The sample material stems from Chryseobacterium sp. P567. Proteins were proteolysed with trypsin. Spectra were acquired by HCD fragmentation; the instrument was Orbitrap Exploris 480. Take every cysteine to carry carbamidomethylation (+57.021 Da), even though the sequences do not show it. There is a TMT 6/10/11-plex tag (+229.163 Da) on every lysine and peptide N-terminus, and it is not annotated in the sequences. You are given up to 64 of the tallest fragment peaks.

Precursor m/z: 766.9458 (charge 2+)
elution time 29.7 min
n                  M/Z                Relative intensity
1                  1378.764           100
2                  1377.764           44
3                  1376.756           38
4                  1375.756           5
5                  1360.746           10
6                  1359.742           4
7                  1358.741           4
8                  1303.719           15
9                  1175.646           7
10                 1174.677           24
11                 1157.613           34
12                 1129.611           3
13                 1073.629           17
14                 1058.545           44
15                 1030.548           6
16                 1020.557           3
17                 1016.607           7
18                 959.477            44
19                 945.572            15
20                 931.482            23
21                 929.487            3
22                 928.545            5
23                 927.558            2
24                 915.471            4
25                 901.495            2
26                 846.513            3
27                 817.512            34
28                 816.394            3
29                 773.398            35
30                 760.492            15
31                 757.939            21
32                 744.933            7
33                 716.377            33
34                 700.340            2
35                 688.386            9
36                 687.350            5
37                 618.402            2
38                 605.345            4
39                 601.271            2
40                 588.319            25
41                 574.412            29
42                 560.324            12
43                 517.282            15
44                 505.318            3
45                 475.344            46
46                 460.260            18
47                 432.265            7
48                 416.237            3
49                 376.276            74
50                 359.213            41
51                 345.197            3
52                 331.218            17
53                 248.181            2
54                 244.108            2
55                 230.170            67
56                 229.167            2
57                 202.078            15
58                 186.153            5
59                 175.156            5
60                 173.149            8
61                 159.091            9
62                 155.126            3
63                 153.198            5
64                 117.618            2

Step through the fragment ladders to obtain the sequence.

Precursor at m/z 766.9458 and 2+, hence neutral mass 1531.877 Da.

Here is the y series, read from the C-terminus and starting from water plus a proton (19.018):
y1 376.276: +357.258 = K(+229.16)
y2 475.344: +99.068 = V
y3 574.412: +99.068 = V
y4 760.492: +186.080 = W
y5 817.512: +57.020 = G
y6 945.572: +128.060 = Q
y7 1016.607: +71.035 = A
y8 1073.629: +57.022 = G
y9 1174.677: +101.048 = T
Taking the last y ion from MH+ leaves 358.21 = E with the terminal +229.16

b ladder, read from the N-terminal end, beginning with a proton (1.007):
b1 359.213: +358.206 = E with the terminal +229.16
b2 460.260: +101.047 = T
b3 517.282: +57.022 = G
b4 588.319: +71.037 = A
b5 716.377: +128.058 = Q
b6 773.398: +57.021 = G
b7 959.477: +186.079 = W
b8 1058.545: +99.068 = V
b9 1157.613: +99.068 = V
Delta mass, final b ion to full peptide (MH+ minus water): 357.26 = K(+229.16)

Sequence matched: ETGAQGWVVK (theoretical mass 1531.876 Da).

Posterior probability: 0.99
Interpreted peaks:
mz,ion
159.091,W immonium
230.170,whole tag
244.108,int(GW)
331.218,a1
359.213,b1
376.276,y1
432.265,a2
460.260,b2
475.344,y2
517.282,b3
560.324,a4
574.412,y3
588.319,b4
688.386,a5
716.377,b5
757.939,precursor-H2O++
760.492,y4
773.398,b6
817.512,y5
928.545,y6-NH3
931.482,a7
945.572,y6
959.477,b7
1016.607,y7
1030.548,a8
1058.545,b8
1073.629,y8
1157.613,b9
1174.677,y9